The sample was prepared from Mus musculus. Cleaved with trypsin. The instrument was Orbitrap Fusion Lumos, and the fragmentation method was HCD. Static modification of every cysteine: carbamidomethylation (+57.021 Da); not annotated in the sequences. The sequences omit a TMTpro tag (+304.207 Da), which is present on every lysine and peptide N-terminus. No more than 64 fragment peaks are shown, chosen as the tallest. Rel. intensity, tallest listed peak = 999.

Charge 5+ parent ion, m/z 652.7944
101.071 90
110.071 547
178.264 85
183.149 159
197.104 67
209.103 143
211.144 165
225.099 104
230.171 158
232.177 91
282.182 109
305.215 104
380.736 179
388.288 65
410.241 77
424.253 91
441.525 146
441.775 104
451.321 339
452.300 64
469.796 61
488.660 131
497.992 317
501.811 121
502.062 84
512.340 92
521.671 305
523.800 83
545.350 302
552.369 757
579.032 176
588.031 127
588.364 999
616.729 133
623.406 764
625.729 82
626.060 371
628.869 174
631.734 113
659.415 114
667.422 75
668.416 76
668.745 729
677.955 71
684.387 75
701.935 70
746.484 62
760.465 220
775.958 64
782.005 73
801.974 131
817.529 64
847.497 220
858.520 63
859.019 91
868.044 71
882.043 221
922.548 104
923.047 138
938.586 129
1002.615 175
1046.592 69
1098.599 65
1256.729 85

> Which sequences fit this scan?
1. KKGQHAAEIQPLAQSHATK (confident)

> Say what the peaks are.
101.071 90 immonium Q
110.071 547 immonium H
178.264 85 unknown
183.149 159 int PL-CO
197.104 67 int SH-CO
209.103 143 int HA
211.144 165 int PL
225.099 104 int SH
230.171 158 unknown
232.177 91 unknown
282.182 109 int PLA
305.215 104 whole tag
380.736 179 y4(2+)
388.288 65 unknown
410.241 77 int QPLA
424.253 91 y5(2+)
441.525 146 unknown
441.775 104 unknown
451.321 339 y1
452.300 64 unknown
469.796 61 unknown
488.660 131 unknown
497.992 317 b5(3+)
501.811 121 unknown
502.062 84 unknown
512.340 92 unknown
521.671 305 b6(3+)
523.800 83 y7(2+)
545.350 302 b7(3+)
552.369 757 y2
579.032 176 unknown
588.031 127 unknown
588.364 999 b8(3+)
616.729 133 unknown
623.406 764 y3
625.729 82 unknown
626.060 371 b9(3+)
628.869 174 y9(2+)
631.734 113 unknown
659.415 114 unknown
667.422 75 unknown
668.416 76 unknown
668.745 729 b10(3+)
677.955 71 b4(2+)
684.387 75 y10-NH3(2+)
701.935 70 unknown
746.484 62 b5(2+)
760.465 220 y4
775.958 64 unknown
782.005 73 b6(2+)
801.974 131 unknown
817.529 64 b7(2+)
847.497 220 y5
858.520 63 unknown
859.019 91 unknown
868.044 71 unknown
882.043 221 b8(2+)
922.548 104 unknown
923.047 138 unknown
938.586 129 b9(2+)
1002.615 175 b10(2+)
1046.592 69 y7
1098.599 65 unknown
1256.729 85 y9

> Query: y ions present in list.
y1, y2, y3, y4, y5, y7 and y9.